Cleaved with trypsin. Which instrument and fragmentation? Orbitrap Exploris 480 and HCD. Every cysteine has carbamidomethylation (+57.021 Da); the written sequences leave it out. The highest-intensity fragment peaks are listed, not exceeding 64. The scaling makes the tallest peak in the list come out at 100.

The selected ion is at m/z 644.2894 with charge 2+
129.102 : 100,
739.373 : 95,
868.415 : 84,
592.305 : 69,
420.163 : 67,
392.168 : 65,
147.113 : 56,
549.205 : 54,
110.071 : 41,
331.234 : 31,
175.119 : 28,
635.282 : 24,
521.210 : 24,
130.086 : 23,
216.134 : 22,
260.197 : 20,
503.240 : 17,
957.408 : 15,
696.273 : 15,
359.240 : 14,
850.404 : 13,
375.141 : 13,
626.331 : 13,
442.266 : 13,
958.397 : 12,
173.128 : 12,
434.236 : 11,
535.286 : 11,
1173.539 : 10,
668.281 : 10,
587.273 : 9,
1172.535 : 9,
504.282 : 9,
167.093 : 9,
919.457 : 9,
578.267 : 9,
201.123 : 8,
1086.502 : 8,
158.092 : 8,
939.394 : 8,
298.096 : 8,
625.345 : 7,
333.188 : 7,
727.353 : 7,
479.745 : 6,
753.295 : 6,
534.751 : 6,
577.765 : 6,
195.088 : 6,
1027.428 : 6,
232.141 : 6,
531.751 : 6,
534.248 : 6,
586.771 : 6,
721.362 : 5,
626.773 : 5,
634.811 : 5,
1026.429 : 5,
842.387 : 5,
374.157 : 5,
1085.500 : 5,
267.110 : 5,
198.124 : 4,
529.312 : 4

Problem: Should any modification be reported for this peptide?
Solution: Modified: yes (cyclisation to pyroglutamate on the N-terminus).

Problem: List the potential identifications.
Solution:
1. [-17.0265]-QNGHEFGTTTGR [99%]

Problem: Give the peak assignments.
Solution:
175.12 y1
232.14 y2
333.19 y3
434.24 y4
535.29 y5
592.31 y6
739.37 y7
868.42 y8
503.24 y9^2+
531.75 y10^2+
420.16 b4
549.21 b5
696.27 b6
753.30 b7
158.09 y1-NH3
721.36 y7-H2O
850.40 y8-H2O
392.17 a4
521.21 a5
668.28 a6
635.28 precursor-H2O^2+
167.09 int. GH-CO
195.09 int. GH
267.11 int. HE
110.07 immonium H

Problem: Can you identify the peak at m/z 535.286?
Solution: The signal at m/z 535.286 is annotated y5: the last 5 residues (TTTGR), charge 1+.

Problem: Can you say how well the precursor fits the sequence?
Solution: m/z (calc) = 644.2893; error = +0.2 ppm.

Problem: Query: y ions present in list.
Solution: y1, y2, y3, y4, y5, y6, y7, y8, y9 and y10.